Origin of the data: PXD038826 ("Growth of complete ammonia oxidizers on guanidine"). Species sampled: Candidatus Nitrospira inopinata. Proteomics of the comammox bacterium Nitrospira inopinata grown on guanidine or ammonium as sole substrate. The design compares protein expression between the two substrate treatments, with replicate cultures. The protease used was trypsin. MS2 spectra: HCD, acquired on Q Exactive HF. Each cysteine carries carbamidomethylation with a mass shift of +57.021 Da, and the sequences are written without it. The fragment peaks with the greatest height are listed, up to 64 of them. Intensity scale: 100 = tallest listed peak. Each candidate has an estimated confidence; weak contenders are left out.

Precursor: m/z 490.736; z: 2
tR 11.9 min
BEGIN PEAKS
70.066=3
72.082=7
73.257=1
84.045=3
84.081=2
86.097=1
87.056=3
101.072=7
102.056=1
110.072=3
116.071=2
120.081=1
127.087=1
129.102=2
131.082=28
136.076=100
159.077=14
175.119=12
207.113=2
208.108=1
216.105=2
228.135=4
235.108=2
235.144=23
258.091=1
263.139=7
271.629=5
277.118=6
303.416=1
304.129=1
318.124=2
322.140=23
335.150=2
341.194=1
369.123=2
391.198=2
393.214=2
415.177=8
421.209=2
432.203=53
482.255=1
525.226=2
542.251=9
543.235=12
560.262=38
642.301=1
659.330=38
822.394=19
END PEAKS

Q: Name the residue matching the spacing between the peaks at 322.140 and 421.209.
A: The residue matching the gap of 99.069 is valine (V), residue mass 99.068.

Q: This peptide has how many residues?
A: Residue count: 8.

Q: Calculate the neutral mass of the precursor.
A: The calculation (m/z − 1.00728) × 2 returns 979.457 Da.

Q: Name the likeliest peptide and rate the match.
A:
- SAYVQPCR, firm

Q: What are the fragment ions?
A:
  136.076 imm(Y)
  432.203 y3
  659.330 y5
  560.262 y4
  131.082 a2
  322.140 b3
  235.144 int YV-CO
  822.394 y6
  159.077 b2
  543.235 y4-NH3
  175.119 y1
  542.251 y4-H2O
  415.177 y3-NH3
  263.139 int YV
  72.082 imm(V)
  101.072 imm(Q)
  228.135 int VQ
  70.066 imm(P)
  84.045 imm(Q-NH3)
  393.214 a4
  207.113 int AY-CO
  318.124 y2-NH3
  335.150 y2
  235.108 int AY
  421.209 b4
  391.198 int YVQ
  258.091 int PC
  642.301 y5-NH3
  304.129 b3-H2O

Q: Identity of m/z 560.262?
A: The peak at m/z 560.262 is assigned to y4, which represents the last 4 residues (QPCR), charge 1+.

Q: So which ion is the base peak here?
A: The ion imm(Y) accounts for m/z 136.076: the immonium ion of tyrosine.

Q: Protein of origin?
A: Glycine--tRNA ligase alpha subunit (glyQ, A0A0S4KVG9), residues 50 to 57.

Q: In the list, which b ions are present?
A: b2, b3 and b4.